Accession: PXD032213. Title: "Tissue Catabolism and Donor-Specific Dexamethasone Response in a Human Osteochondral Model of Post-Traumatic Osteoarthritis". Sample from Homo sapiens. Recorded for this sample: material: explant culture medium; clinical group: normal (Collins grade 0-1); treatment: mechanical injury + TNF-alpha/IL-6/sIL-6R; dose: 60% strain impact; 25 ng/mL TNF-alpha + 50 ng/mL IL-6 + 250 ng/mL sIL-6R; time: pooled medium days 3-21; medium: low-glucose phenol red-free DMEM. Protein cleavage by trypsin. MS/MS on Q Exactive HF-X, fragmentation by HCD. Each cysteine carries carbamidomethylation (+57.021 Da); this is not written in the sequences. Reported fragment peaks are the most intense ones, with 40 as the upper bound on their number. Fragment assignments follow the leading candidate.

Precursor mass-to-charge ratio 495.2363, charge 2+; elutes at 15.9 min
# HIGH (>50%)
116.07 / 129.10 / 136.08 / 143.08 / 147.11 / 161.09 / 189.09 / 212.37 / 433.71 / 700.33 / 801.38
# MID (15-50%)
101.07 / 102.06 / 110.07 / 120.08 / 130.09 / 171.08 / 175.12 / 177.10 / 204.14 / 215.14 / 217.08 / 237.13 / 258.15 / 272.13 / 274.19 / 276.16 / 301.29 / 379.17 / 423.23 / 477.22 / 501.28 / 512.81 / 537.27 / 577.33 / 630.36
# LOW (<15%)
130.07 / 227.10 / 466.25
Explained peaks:
147.11	y1 +K
276.16	y2 +E
423.23	y3 +F
537.27	y4 +N
700.33	y5 +Y
801.38	y6 +T
189.09	b2 +ST
129.10	y1-H2O
130.09	y1-NH3
258.15	y2-H2O
171.08	b2-H2O
272.13	b3-H2O
161.09	a2
379.17	internal TYN
102.06	imm(E)
120.08	imm(F)
136.08	imm(Y)
Candidate peptides:
  STTYNFEK (confidence 99%)
Chemical formula: C44H64N10O16 | Calculated mass: 988.4502 Da | From protein: 72 kDa type IV collagenase (MMP2, P08253) | Taxon: Homo sapiens | Measured neutral mass: 988.458 Da